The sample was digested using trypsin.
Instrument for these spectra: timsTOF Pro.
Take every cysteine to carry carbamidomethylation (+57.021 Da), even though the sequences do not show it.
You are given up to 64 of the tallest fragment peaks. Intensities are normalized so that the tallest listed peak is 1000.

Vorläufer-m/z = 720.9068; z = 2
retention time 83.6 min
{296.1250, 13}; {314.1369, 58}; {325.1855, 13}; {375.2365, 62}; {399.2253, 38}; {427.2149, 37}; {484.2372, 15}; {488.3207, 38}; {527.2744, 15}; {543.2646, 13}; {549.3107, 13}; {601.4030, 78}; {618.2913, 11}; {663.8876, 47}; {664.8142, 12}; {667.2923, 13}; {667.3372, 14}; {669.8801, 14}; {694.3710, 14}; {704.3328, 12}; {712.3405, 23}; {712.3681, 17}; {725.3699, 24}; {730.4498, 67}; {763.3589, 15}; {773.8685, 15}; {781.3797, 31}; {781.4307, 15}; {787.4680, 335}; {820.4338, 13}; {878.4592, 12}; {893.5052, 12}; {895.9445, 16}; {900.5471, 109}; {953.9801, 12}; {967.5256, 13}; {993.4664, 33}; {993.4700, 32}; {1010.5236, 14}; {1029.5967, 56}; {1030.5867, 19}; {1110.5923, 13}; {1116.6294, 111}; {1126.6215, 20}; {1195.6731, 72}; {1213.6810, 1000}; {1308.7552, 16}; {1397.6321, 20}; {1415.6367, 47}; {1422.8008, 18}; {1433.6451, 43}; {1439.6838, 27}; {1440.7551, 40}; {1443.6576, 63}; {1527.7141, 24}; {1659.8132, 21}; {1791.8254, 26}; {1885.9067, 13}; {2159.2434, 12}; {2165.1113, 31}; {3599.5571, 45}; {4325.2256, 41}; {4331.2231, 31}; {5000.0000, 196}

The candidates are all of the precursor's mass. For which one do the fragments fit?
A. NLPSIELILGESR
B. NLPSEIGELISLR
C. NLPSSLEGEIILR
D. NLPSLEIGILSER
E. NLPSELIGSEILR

The answer is B.

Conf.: 99%
Peak assignments: int PSE-H2O (296.1250), int PSE (314.1369), b3 (325.1855), y3 (375.2365), y4 (488.3207), y5 (601.4030), y12^2+ (663.8876), y6 (730.4498), y7 (787.4680), y8 (900.5471), y9 (1029.5967), y10 (1116.6294), y11-H2O (1195.6731), y11 (1213.6810), y12-H2O (1308.7552)